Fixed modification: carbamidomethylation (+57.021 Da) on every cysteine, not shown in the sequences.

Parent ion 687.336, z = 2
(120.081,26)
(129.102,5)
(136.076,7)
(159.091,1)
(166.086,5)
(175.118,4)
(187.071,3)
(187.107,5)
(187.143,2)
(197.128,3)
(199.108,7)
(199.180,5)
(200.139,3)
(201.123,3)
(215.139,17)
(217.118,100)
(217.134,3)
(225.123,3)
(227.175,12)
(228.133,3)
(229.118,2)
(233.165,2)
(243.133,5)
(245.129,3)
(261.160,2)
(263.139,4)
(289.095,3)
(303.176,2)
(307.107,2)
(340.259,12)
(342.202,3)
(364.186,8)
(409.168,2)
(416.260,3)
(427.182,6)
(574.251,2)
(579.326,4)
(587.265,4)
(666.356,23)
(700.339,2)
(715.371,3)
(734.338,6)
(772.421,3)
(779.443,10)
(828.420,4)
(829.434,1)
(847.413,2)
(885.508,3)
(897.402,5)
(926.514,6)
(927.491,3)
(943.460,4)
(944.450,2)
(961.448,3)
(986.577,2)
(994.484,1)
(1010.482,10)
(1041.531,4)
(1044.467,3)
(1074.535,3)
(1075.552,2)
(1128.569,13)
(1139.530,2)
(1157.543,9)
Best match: DVDKEFYLFPT [high]
PTMs: none
Calculated mass: 1372.6551 Da
Matched intensity: 48%
Bonds covered: 5 of 10
Protein match: Ceruloplasmin (CP, P00450)
Location: 573-583
Organism: Homo sapiens
Measured neutral mass: 1372.657 Da
Peptide ends: one end was not made by the enzyme
Residues the ladder does not order: D1-E5, P10-T11
Ions assigned:
217.118	y2
120.081	imm F
1010.482	b8
1157.543	b9
364.186	y3
136.076	imm Y
199.108	y2-H2O
734.338	b6
897.402	b7
187.107	a2
587.265	b5
245.129	internal-FP
217.134	internal-FP-CO
233.165	internal-LF-CO
1139.530	b9-H2O
261.160	internal-LF

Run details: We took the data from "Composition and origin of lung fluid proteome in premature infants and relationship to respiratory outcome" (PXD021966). Sample from Homo sapiens. The sample: material: tracheal aspirate; clinical group: intubated premature infant with lung injury. Digested with trypsin. These are HCD spectra acquired on Q Exactive.